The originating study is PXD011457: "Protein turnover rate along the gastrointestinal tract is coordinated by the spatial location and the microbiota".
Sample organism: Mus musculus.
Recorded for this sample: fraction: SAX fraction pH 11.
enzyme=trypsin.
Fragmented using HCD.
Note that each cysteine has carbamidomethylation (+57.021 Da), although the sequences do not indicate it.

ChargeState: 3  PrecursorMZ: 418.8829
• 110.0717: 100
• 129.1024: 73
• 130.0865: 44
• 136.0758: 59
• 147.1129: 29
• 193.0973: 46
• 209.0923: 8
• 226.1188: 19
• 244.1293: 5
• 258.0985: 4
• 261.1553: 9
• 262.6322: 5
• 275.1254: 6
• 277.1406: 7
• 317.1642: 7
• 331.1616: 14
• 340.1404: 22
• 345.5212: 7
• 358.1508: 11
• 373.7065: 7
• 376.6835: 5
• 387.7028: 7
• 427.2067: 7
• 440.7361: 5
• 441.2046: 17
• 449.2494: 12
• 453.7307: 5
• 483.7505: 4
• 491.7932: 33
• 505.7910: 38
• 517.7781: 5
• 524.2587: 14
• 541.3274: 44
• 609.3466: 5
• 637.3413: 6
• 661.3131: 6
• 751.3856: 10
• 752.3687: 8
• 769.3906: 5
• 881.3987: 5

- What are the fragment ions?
  147.1129 = y1 | 261.1553 = y2 | 449.2494 = y7^2 | 517.7781 = y8^2 | 345.5212 = y8^3 | 358.1508 = b3 | 376.6835 = b6^2 | 881.3987 = b7 | 441.2046 = b7^2 | 129.1024 = y1-H2O | 130.0865 = y1-NH3 | 244.1293 = y2-NH3 | 440.7361 = y7-NH3^2 | 340.1404 = b3-H2O | 193.0973 = a2 | 275.1254 = internal HH | 524.2587 = internal HRTE | 110.0717 = imm. H | 136.0758 = imm. Y

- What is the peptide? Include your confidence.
  GYHHRTEINK - 0.85 or GYHHRTELNK - 0.15